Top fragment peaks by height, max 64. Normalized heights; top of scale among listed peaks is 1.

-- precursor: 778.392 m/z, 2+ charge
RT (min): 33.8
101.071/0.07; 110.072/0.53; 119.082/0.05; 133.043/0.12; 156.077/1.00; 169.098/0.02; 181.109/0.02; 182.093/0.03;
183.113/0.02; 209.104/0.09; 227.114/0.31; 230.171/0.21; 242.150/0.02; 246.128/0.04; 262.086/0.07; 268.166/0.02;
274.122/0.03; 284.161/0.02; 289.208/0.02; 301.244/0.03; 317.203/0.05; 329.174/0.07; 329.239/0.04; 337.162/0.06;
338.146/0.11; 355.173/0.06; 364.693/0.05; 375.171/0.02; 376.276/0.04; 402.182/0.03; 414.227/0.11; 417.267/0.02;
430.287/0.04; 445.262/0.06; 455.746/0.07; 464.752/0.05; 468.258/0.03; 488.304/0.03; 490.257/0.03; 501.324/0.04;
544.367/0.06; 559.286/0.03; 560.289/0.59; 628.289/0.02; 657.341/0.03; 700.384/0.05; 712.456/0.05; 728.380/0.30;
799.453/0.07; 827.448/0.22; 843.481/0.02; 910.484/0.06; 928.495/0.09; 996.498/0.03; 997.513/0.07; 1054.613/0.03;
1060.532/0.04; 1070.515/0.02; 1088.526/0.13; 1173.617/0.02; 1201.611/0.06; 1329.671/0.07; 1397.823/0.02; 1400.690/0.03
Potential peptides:
1. [TMT6plex]-SQDPAVTC[Carbamidomethyl]IQAH (99%)
Explained intensity: 82%
Bond coverage: 11 of 11
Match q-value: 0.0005
Cleavage: one end was not made by the enzyme
Ion assignments:
101.071/0.07 = immonium Q; 110.072/0.53 = immonium H; 119.082/0.05 = unassigned; 133.043/0.12 = immonium C(cam); 156.077/1.00 = y1; 169.098/0.02 = int. PA; 181.109/0.02 = unassigned; 182.093/0.03 = unassigned;
183.113/0.02 = unassigned; 209.104/0.09 = y2-H2O; 227.114/0.31 = y2; 230.171/0.21 = tag ion; 242.150/0.02 = int. IQ; 246.128/0.04 = int. C[Carbamidomethyl]I-CO; 262.086/0.07 = int. TC[Carbamidomethyl]; 268.166/0.02 = int. PAV;
274.122/0.03 = int. C[Carbamidomethyl]I; 284.161/0.02 = unassigned; 289.208/0.02 = a1; 301.244/0.03 = unassigned; 317.203/0.05 = b1; 329.174/0.07 = unassigned; 329.239/0.04 = unassigned; 337.162/0.06 = y3-H2O;
338.146/0.11 = y3-NH3; 355.173/0.06 = y3; 364.693/0.05 = unassigned; 375.171/0.02 = int. TC[Carbamidomethyl]I; 376.276/0.04 = unassigned; 402.182/0.03 = int. C[Carbamidomethyl]IQ; 414.227/0.11 = unassigned; 417.267/0.02 = a2;
430.287/0.04 = unassigned; 445.262/0.06 = b2; 455.746/0.07 = unassigned; 464.752/0.05 = unassigned; 468.258/0.03 = y4; 488.304/0.03 = unassigned; 490.257/0.03 = unassigned; 501.324/0.04 = unassigned;
544.367/0.06 = unassigned; 559.286/0.03 = unassigned; 560.289/0.59 = b3; 628.289/0.02 = y5; 657.341/0.03 = b4; 700.384/0.05 = a5; 712.456/0.05 = unassigned; 728.380/0.30 = b5;
799.453/0.07 = a6; 827.448/0.22 = b6; 843.481/0.02 = unassigned; 910.484/0.06 = b7-H2O; 928.495/0.09 = b7; 996.498/0.03 = y9; 997.513/0.07 = unassigned; 1054.613/0.03 = unassigned;
1060.532/0.04 = a8; 1070.515/0.02 = b8-H2O; 1088.526/0.13 = b8; 1173.617/0.02 = a9; 1201.611/0.06 = b9; 1329.671/0.07 = b10; 1397.823/0.02 = unassigned; 1400.690/0.03 = unassigned

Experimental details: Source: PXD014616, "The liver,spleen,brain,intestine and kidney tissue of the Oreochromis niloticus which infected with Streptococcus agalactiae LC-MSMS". Sample from Oreochromis niloticus niloticus. Experimental condition: fraction: 5. Digestion: trypsin. Spectra were acquired by HCD fragmentation; the instrument was Q Exactive.